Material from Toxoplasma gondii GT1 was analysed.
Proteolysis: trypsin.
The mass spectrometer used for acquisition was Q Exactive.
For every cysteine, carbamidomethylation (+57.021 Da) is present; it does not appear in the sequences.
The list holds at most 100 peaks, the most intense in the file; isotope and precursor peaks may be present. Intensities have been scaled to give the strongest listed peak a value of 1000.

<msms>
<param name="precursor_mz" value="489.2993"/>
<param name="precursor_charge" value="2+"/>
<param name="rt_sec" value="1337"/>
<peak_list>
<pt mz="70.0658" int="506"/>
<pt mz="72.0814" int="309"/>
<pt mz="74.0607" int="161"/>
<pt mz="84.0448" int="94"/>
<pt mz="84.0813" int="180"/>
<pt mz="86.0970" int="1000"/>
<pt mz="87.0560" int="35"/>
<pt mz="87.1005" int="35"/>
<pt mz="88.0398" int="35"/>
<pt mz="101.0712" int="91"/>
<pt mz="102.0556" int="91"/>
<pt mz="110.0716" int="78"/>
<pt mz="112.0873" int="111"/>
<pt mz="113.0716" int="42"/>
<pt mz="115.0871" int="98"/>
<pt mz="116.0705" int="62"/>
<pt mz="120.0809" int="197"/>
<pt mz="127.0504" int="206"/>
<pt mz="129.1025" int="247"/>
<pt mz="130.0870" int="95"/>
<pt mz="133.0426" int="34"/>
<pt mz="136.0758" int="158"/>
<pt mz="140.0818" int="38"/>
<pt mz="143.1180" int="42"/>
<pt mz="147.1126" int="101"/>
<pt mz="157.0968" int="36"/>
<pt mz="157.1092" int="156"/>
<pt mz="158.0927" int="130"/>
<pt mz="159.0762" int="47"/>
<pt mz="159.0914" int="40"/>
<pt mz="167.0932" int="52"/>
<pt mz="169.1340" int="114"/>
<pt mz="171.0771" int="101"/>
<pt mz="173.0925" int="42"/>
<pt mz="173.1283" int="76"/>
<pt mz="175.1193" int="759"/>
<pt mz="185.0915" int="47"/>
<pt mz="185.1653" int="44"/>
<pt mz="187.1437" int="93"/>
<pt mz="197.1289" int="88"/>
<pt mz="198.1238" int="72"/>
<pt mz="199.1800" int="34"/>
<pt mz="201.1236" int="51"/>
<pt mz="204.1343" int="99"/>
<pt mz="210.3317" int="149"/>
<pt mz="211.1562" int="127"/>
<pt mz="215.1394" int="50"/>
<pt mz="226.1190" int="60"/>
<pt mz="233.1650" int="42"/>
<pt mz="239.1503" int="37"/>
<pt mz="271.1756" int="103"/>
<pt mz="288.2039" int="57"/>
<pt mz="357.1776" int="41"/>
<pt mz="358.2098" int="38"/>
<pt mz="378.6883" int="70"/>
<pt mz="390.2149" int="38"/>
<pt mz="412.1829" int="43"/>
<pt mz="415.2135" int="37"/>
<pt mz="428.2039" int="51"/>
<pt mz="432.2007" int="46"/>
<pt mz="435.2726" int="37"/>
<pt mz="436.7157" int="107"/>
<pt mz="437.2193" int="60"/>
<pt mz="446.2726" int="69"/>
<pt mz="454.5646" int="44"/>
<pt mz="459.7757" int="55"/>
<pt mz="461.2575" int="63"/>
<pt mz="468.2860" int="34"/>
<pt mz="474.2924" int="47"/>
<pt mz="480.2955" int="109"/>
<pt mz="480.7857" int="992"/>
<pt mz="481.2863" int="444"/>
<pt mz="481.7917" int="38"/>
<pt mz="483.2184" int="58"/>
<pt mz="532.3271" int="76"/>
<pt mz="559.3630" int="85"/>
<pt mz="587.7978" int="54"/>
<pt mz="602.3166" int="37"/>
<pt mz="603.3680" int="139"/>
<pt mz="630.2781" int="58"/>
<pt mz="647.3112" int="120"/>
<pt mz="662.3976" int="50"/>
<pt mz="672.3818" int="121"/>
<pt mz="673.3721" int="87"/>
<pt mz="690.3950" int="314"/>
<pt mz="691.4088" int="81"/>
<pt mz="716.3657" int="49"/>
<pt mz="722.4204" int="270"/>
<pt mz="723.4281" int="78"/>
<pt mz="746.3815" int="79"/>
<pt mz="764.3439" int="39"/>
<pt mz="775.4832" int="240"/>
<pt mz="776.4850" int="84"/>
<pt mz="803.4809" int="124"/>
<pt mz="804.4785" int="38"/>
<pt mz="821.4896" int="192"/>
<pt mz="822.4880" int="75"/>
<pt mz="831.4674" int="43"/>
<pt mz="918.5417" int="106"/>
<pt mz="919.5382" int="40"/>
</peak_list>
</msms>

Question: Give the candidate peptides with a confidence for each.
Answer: RVYLASIR [near certain]

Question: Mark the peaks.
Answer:
  175.1193 y(1)
  288.2039 y(2)
  446.2726 y(4)
  559.3630 y(5)
  722.4204 y(6)
  821.4896 y(7)
  532.3271 b(4)
  603.3680 b(5)
  690.3950 b(6)
  803.4809 b(7)
  157.1092 y(1)-H2O
  158.0927 y(1)-NH3
  271.1756 y(2)-NH3
  358.2098 y(3)-NH3
  239.1503 b(2)-NH3
  672.3818 b(6)-H2O
  673.3721 b(6)-NH3
  662.3976 a(6)
  775.4832 a(7)
  480.2955 prec-H2O²⁺
  480.7857 prec-NH3²⁺
  159.0762 internal AS
  173.1283 internal SI-CO
  201.1236 internal SI
  72.0814 imm. V
  86.0970 imm. L/I
  112.0873 imm. R-NH3
  136.0758 imm. Y
  87.1005 imm. L/I+i
  481.2863 prec-NH3²⁺+i
  481.7917 prec-NH3²⁺+2i
  723.4281 y(6)+i
  776.4850 a(7)+i
  804.4785 b(7)+i
  822.4880 y(7)+i

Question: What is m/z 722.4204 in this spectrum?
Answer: That's y(6) at m/z 722.4204, in other words the last 6 residues (YLASIR), charge 1+.

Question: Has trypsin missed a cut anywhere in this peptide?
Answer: 1: after R1.

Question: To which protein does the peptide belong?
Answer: Nuclease and tudor domain-containing protein (TGGT1_238050, S7URW3), residues 441 to 448.

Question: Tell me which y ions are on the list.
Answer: y1, y2, y4, y5, y6 and y7.